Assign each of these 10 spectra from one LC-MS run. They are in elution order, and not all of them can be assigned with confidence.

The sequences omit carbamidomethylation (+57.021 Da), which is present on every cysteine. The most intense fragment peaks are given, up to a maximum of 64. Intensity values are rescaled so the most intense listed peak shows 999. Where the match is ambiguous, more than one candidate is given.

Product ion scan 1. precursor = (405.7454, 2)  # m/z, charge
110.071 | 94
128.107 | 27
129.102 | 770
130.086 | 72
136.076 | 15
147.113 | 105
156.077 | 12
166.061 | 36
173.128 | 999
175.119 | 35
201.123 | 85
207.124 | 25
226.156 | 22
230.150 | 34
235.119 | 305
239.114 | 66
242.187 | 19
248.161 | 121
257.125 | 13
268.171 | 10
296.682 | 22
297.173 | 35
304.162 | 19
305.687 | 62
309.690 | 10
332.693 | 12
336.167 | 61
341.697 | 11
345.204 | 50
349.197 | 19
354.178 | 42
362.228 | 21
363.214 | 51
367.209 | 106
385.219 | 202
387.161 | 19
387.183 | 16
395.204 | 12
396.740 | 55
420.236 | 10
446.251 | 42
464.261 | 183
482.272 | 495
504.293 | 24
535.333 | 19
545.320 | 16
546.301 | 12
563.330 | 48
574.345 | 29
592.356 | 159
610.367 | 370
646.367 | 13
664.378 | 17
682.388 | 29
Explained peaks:
y1 +K: 147.113
y2 +T: 248.161
y3 +H: 385.219
y4 +P: 482.272
y5 +K: 610.367
y5^2: 305.687
y6^2 +I: 362.228
b2 +SI: 201.123
b5 +KPH: 563.330
b6 +T: 664.378
b6^2: 332.693
y1-H2O: 129.102
y1-NH3: 130.086
y2-H2O: 230.150
y3-H2O: 367.209
y4-H2O: 464.261
y5-H2O: 592.356
y5-H2O^2: 296.682
y5-NH3^2: 297.173
b5-H2O: 545.320
b5-NH3: 546.301
b6-H2O: 646.367
a2: 173.128
a5: 535.333
prec-H2O^2: 396.740
int PH-CO: 207.124
int KP: 226.156
int PH: 235.119
int HT: 239.114
int IK: 242.187
int PHT: 336.167
int KPH: 363.214
imm(H): 110.071
Top hit: SIKPHTK
Confidence in the match: high
Explained intensity: 91%
Cleavages seen: 6 of 6
Protein: Elongation factor Tu (tuf, A0A857DGL7)
Cleavage: one end was not made by the enzyme
Order not fixed by the main ion series: none

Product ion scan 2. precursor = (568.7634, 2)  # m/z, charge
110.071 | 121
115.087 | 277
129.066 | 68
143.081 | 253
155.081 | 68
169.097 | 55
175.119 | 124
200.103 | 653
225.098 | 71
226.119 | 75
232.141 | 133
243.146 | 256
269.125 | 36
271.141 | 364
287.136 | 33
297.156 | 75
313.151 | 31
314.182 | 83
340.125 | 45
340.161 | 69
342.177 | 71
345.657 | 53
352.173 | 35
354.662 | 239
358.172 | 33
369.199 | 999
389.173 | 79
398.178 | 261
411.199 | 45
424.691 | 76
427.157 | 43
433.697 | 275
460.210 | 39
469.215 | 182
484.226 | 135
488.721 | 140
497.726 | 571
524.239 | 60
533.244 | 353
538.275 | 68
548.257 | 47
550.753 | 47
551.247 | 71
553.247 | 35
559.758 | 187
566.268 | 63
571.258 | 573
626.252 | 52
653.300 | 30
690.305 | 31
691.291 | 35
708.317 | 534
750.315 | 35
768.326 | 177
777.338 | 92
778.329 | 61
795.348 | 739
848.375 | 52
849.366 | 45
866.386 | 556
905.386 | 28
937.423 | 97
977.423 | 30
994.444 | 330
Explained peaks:
y1 +R: 175.119
y2 +G: 232.141
y3 +H: 369.199
y4 +D: 484.226
y5 +S: 571.258
y6 +H: 708.317
y6^2: 354.662
y7 +S: 795.348
y7^2: 398.178
y8 +A: 866.386
y8^2: 433.697
y9 +A: 937.423
y9^2: 469.215
y10 +G: 994.444
y10^2: 497.726
y11^2 +A: 533.244
b2 +AA: 143.081
b3 +G: 200.103
b4 +A: 271.141
b5 +A: 342.177
b7 +SH: 566.268
b8 +S: 653.300
b9 +D: 768.326
b10 +H: 905.386
y3-NH3: 352.173
y5-H2O: 553.247
y6-H2O: 690.305
y6-NH3: 691.291
y6-H2O^2: 345.657
y7-H2O: 777.338
y7-NH3: 778.329
y7-H2O^2: 389.173
y8-H2O: 848.375
y8-NH3: 849.366
y8-H2O^2: 424.691
y9-H2O^2: 460.210
y10-NH3: 977.423
y10-H2O^2: 488.721
y11-H2O^2: 524.239
b6-H2O: 411.199
b7-H2O: 548.257
b9-H2O: 750.315
a2: 115.087
a4: 243.146
a5: 314.182
a7: 538.275
prec-H2O^2: 559.758
int AG: 129.066
int SH: 225.098
int GAAS: 287.136
int HSD: 340.125
int SHSD: 427.157
imm(H): 110.071
Top hit: AAGAASHSDHGR
Confidence in the match: high
Explained intensity: 94%
Cleavages seen: 11 of 11
Cleavage: one end was not made by the enzyme
Order not fixed by the main ion series: none

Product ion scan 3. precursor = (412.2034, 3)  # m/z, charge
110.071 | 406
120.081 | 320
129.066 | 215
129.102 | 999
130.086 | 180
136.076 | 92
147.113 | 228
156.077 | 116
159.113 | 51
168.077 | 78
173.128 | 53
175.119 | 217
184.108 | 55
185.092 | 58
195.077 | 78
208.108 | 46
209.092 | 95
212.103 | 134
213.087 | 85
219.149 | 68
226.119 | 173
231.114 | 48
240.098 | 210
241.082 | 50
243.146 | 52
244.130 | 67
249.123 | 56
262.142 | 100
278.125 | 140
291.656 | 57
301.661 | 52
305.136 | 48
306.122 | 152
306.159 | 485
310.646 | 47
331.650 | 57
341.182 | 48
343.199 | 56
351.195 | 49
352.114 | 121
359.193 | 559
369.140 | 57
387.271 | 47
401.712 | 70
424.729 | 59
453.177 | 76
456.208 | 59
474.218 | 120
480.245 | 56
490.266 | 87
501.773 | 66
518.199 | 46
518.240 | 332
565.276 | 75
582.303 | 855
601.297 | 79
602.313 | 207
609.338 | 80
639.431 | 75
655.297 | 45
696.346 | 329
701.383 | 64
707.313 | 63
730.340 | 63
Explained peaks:
y1 +K: 147.113
y2 +D: 262.142
y3 +P: 359.193
y4 +D: 474.218
y5 +K: 602.313
y5^2: 301.661
y6 +V: 701.383
y6^2: 351.195
y7^2 +F: 424.729
y1-H2O: 129.102
y1-NH3: 130.086
y2-H2O: 244.130
y3-H2O: 341.182
y4-H2O: 456.208
y8-H2O^2: 480.245
b2-H2O: 240.098
b2-NH3: 241.082
b3-H2O: 369.140
int VKD: 343.199
int FVKD: 490.266
imm(F): 120.081
Top hit: EQEFVKDPDK
Confidence in the match: high
Explained intensity: 39%
Cleavages seen: 7 of 9
Cleavage: one end was not made by the enzyme
Order not fixed by the main ion series: E1-E3

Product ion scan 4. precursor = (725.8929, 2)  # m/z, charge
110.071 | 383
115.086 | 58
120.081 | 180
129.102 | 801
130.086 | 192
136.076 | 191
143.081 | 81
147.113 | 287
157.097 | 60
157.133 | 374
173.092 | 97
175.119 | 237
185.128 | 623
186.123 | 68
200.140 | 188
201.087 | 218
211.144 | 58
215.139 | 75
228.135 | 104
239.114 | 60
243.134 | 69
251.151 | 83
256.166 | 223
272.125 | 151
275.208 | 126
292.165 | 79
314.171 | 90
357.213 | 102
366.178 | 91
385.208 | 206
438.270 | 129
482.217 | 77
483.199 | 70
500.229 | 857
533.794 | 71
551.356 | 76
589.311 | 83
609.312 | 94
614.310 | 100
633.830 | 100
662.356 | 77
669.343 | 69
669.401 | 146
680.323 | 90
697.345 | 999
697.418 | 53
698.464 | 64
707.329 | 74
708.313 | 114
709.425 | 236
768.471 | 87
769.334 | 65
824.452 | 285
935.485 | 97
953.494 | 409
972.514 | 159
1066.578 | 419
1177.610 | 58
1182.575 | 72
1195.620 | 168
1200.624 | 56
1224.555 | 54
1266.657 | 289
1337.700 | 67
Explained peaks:
y1 +K: 147.113
y2 +K: 275.208
y3 +Y: 438.270
y4 +L: 551.356
y6 +GT: 709.425
y7 +N(+0.98): 824.452
y8 +E: 953.494
y9 +L: 1066.578
y9^2: 533.794
y10 +E: 1195.620
y11 +A: 1266.657
y11^2: 633.830
y12 +A: 1337.700
b2 +LA: 185.128
b3 +A: 256.166
b4 +E: 385.208
y1-H2O: 129.102
y1-NH3: 130.086
y8-H2O: 935.485
y10-H2O: 1177.610
y10-H2O^2: 589.311
a2: 157.133
a4: 357.213
int AA-CO: 115.086
int AA: 143.081
int AE-CO: 173.092
int AE: 201.087
int TL: 215.139
int EL: 243.134
int AAE: 272.125
int YK: 292.165
int AEL: 314.171
imm(Y): 136.076
Top hit: LAAELEN(+0.98)GTLYKK
Confidence in the match: high
Explained intensity: 57%
Cleavages seen: 11 of 12
Order not fixed by the main ion series: G8-T9

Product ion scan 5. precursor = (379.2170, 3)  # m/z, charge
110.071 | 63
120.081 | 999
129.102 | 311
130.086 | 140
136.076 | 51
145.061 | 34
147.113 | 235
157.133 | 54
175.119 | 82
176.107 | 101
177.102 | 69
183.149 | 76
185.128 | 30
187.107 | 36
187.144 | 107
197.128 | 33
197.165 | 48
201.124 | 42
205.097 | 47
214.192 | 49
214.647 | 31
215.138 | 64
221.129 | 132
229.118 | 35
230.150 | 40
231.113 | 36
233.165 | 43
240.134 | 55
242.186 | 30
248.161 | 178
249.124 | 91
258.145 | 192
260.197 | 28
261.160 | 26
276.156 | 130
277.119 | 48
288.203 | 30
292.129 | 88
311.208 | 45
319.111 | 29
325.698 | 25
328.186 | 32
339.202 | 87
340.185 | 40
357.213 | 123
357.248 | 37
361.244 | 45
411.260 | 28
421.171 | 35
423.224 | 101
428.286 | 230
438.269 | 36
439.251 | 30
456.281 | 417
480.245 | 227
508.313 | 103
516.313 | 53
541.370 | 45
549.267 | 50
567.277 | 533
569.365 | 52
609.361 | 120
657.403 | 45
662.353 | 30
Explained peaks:
y1 +K: 147.113
y2 +E: 276.156
y3 +F: 423.224
y4 +G: 480.245
y5 +S: 567.277
b2 +KL: 242.186
b3 +D: 357.213
b4 +V: 456.281
b5 +L: 569.365
y1-H2O: 129.102
y1-NH3: 130.086
y2-H2O: 258.145
y5-H2O: 549.267
y6-H2O: 662.353
b3-H2O: 339.202
b3-NH3: 340.185
b4-H2O: 438.269
b4-NH3: 439.251
a2: 214.192
a4: 428.286
a5: 541.370
int SG: 145.061
int GF-CO: 177.102
int LS: 201.124
int GF: 205.097
int LD: 229.118
int FE-CO: 249.124
int FE: 277.119
int SGF: 292.129
int LDV: 328.186
int SGFE: 421.171
imm(F): 120.081
Top hit: KLDVLSGFEK
Confidence in the match: high
Explained intensity: 71%
Cleavages seen: 8 of 9
Cleavage: one end was not made by the enzyme
Order not fixed by the main ion series: K1-L2

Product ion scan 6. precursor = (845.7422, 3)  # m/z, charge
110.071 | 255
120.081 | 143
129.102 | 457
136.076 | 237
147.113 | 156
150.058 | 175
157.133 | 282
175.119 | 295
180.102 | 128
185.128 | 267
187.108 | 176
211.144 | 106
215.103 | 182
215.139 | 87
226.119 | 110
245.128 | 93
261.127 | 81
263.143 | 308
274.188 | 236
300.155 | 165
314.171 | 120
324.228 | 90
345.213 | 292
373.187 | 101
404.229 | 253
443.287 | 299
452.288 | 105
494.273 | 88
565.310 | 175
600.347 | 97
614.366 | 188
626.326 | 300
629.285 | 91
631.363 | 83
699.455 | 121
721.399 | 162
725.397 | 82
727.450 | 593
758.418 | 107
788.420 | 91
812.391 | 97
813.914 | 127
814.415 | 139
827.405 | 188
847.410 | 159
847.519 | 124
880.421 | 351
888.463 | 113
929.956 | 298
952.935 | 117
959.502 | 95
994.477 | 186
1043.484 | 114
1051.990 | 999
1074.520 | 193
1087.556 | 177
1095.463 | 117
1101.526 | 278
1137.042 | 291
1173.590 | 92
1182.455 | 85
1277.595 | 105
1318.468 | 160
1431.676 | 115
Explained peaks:
y1 +M: 150.058
y2 +I: 263.143
b2 +IA: 185.128
b5 +ATH: 494.273
b6 +A: 565.310
b8 +GV: 721.399
b19^2: 880.421
b20^2 +V: 929.956
b21^2 +E: 994.477
b22^2 +D: 1051.990
b23^2 +V: 1101.526
b24^2 +A: 1137.042
b22-NH3^2: 1043.484
a2: 157.133
int AVE: 300.155
imm(H): 110.071
Top hit: IAATHAGVTVGEDGGSHQAVEDVAIM
Confidence in the match: fairly high
Explained intensity: 36%
Cleavages seen: 11 of 25
Cleavage: one end was not made by the enzyme
Order not fixed by the main ion series: I1-A2, A3-H5, G7-V8, T9-A19

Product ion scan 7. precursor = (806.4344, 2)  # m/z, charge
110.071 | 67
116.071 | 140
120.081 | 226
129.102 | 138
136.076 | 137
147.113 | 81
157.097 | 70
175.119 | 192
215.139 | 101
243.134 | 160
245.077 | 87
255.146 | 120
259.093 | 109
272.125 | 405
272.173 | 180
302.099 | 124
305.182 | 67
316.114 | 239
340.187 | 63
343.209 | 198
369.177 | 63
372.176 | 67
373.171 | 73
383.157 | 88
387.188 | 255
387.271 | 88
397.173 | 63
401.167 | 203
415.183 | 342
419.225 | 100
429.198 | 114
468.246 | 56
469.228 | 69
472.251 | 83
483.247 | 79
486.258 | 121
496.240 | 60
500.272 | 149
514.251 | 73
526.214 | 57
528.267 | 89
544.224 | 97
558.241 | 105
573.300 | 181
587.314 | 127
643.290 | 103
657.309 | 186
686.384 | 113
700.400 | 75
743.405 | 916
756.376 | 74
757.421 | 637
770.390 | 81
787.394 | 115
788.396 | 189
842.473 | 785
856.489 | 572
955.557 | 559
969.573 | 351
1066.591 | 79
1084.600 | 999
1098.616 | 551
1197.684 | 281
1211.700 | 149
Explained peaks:
y1 +R: 175.119
y2 +P: 272.173
y3 +A: 343.209
y4 +E: 472.251
y5 +T: 573.300
y6 +L: 686.384
y7 +G: 743.405
y8 +V: 842.473
y9 +I: 955.557
y10 +E: 1084.600
y11 +I: 1197.684
b2 +VG: 157.097
b3 +D: 272.125
b4 +E(+14.02): 415.183
b5 +I: 528.267
b6 +E: 657.309
b7 +I: 770.390
y2-NH3: 255.146
y10-H2O: 1066.591
b4-H2O: 397.173
a2: 129.102
a4: 387.188
a5: 500.272
int LT: 215.139
int IE: 243.134
int DE(+14.02): 259.093
int GDE(+14.02): 316.114
int DE(+14.02)I: 372.176
int GDE(+14.02)I: 429.198
Top hit: VGDE(+14.02)IEIVGLTEAPR
Confidence in the match: low
Runners-up: VGDEIE(+14.02)IVGLTEAPR [very low]
Positional isomers that this scan does not fully resolve.

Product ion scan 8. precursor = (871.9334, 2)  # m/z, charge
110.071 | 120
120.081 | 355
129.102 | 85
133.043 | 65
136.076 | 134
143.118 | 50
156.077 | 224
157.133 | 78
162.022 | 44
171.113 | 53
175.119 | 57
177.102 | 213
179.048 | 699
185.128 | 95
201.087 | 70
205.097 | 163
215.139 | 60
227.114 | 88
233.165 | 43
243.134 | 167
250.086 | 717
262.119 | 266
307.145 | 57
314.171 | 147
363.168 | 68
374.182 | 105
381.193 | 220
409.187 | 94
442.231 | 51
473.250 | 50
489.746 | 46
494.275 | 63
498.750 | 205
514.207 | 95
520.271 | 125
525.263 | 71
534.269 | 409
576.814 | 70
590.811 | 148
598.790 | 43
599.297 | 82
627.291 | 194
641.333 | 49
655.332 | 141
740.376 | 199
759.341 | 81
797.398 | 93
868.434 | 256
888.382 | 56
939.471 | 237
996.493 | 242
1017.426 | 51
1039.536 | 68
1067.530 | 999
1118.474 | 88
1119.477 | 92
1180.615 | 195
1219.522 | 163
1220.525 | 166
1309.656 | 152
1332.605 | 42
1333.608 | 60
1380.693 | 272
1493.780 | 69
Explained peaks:
y1 +C: 179.048
y2 +A: 250.086
y3 +I: 363.168
b5: 514.207
b6 +L: 627.291
b7 +L: 740.376
b8 +G: 797.398
b9 +A: 868.434
b10 +A: 939.471
b11 +G: 996.493
b11^2: 498.750
b12 +A: 1067.530
b12^2: 534.269
b13 +I: 1180.615
b13^2: 590.811
b14 +E: 1309.656
b14^2: 655.332
b15 +A: 1380.693
b16 +I: 1493.780
b11-H2O^2: 489.746
b12-H2O^2: 525.263
a6: 599.297
a12: 1039.536
int LG-CO: 143.118
int AI-CO: 157.133
int LG: 171.113
int AI: 185.128
int EA: 201.087
int IE-CO: 215.139
int IE: 243.134
int AIE: 314.171
imm(H): 110.071
imm(C(cam)): 133.043
Top hit: SMTGHLLGAAGAIEAIAC
Confidence in the match: high
Explained intensity: 66%
Cleavages seen: 13 of 17
Cleavage: one end was not made by the enzyme
Order not fixed by the main ion series: S1-H5

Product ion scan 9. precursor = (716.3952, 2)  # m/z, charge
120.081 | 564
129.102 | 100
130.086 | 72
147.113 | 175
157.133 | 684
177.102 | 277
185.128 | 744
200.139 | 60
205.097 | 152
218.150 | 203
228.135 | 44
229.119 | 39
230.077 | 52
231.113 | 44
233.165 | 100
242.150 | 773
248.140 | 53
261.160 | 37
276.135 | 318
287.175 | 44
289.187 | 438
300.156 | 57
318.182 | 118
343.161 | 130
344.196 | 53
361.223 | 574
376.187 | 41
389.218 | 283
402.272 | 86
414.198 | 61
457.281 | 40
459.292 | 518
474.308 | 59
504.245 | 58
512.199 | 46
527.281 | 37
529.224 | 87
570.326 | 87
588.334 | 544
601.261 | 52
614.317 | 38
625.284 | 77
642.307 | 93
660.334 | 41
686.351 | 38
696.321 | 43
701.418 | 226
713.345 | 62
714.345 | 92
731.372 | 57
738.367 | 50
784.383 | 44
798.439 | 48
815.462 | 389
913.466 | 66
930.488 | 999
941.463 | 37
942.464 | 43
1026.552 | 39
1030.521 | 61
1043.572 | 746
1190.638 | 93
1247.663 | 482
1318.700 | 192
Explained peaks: nothing assigned
Top hit: no reliable match

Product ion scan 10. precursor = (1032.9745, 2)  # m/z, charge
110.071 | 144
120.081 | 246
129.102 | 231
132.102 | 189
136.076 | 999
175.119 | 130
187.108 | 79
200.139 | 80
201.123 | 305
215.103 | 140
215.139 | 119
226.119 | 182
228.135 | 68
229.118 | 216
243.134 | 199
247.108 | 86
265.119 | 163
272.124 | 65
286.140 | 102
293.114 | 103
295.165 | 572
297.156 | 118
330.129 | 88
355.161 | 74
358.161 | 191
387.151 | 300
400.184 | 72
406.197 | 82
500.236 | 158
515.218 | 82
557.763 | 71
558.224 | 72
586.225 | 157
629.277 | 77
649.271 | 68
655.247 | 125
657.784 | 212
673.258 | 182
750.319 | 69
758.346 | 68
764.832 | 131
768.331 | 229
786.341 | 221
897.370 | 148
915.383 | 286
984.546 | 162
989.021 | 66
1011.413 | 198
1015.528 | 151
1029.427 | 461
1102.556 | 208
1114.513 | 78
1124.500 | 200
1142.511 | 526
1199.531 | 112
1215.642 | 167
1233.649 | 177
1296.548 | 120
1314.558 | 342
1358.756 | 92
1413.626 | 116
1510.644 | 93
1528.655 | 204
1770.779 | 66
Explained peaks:
y1 +L: 132.102
y2 +Y: 295.165
b5: 586.225
b6 +S: 673.258
b7 +I: 786.341
b8 +E: 915.383
b9 +N: 1029.427
b9^2: 515.218
b10 +I: 1142.511
b11 +G: 1199.531
b12 +D: 1314.558
b12^2: 657.784
b13 +V: 1413.626
b14 +D: 1528.655
b14^2: 764.832
b16 +LE: 1770.779
y3-H2O: 406.197
b6-H2O: 655.247
b7-H2O: 768.331
b8-H2O: 897.370
b9-H2O: 1011.413
b10-H2O: 1124.500
b12-H2O: 1296.548
b12-NH3^2: 649.271
b14-H2O: 1510.644
a7: 758.346
a10: 1114.513
int DV-CO: 187.108
int NI-CO: 200.139
int SI: 201.123
int DV: 215.103
int IE-CO: 215.139
int NI: 228.135
int DL: 229.118
int IE: 243.134
int EY-CO: 265.119
int GDV: 272.124
int IGD: 286.140
int EY: 293.114
int DVD: 330.129
int DLE: 358.161
int GDVD: 387.151
int NIGD: 400.184
imm(H): 110.071
imm(F): 120.081
imm(Y): 136.076
Top hit: EGDFHSIENIGDVDLEYL
Confidence in the match: high
Explained intensity: 80%
Cleavages seen: 12 of 17
Cleavage: one end was not made by the enzyme
Order not fixed by the main ion series: E1-H5, L15-E16

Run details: The peptides result from digestion with trypsin. Mass spectrometer Orbitrap Exploris 480, fragmentation HCD.